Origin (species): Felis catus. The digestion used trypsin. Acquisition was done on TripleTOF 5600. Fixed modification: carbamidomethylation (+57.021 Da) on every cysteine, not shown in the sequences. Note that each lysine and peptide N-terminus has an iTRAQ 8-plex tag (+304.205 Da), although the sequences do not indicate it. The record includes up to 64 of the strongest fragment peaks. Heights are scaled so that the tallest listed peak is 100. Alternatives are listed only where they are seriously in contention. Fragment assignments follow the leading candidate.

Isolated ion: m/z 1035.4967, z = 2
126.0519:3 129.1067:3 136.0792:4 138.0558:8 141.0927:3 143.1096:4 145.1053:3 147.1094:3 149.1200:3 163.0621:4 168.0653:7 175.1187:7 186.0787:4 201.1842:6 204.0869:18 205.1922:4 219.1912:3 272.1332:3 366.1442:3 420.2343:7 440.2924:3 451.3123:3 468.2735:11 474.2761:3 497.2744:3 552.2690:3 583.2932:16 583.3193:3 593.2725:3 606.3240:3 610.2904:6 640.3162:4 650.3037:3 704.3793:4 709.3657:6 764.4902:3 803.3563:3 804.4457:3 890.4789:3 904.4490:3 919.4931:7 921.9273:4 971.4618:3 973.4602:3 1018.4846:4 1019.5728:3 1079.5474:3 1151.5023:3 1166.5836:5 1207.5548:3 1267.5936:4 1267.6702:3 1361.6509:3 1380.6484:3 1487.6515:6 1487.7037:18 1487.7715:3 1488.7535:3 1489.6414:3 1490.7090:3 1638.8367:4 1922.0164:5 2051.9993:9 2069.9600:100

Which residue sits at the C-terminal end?
Arginine (R).

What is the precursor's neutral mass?
Using (m/z − 1.00728) × 2, the mass is 2068.979 Da.

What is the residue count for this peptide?
Its length is 15 residues.

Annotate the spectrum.
  175.1187 y1 +R
  610.2904 y5
  709.3657 y6 +V
  919.4931 y8 +PL
  1079.5474 y9 +C
  1166.5836 y10 +S
  1267.5936 y11 +T
  1487.7037 y13 +GY
  468.2735 b1 +Y
  583.2932 b2 +D
  640.3162 b3 +G
  904.4490 b5 +YT
  1151.5023 b7 +SC
  1361.6509 b9 +PL
  272.1332 y2-NH3
  593.2725 y5-NH3
  804.4457 y7-H2O
  973.4602 b6-H2O

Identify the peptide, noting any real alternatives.
YDGYTSCPLVTGYNR (confidence 0.99)

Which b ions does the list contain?
b1, b2, b3, b5, b7 and b9.

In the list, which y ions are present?
y1, y5, y6, y8, y9, y10, y11 and y13.

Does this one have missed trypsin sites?
Zero missed sites.

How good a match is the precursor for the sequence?
The mass error is -2.1 ppm, as the calculated m/z is 1035.4988.